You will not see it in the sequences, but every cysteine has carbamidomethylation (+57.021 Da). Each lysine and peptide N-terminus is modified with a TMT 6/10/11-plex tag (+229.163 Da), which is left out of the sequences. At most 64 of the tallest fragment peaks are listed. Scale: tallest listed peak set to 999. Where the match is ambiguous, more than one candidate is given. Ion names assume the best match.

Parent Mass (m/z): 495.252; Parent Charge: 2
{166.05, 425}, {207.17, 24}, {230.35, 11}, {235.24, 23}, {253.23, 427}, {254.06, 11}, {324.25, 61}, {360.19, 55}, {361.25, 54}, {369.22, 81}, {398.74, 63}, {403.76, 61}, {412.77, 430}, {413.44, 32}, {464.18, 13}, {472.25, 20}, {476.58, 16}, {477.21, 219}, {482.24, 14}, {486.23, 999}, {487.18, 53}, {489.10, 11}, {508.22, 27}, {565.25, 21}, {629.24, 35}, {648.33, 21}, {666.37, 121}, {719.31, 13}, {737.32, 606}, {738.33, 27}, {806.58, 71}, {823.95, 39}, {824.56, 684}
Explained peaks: 166.05 y1 | 253.23 y2 | 324.25 y3 | 464.18 y5-H2O | 486.23 precursor-H2O^2 | 508.22 b2 | 565.25 b3 | 629.24 y6 | 648.33 b4-H2O | 666.37 b4 | 719.31 b5-H2O | 737.32 b5 | 738.33 b5+i | 824.56 b6
Best candidate: MFGTASF
Confidence in the match: 0.99
Backbone bonds with an ion: 6 of 6 | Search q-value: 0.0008 | From protein: Uncharacterized protein (PAPYR_6931, A0ABQ8UEA1) | Species: Paratrimastix pyriformis | Precursor neutral mass: 988.489 Da | Specificity: one end was not made by the enzyme | Residues the ladder does not order: none

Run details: Species: Paratrimastix pyriformis. Recorded for this sample: material: cells; tmt channels: differential centrifugation subcellular fractions (LOPIT). enzyme=trypsin. Acquired on Orbitrap Fusion with CID. Fragments were measured at unit resolution, so match them within 0.5 m/z.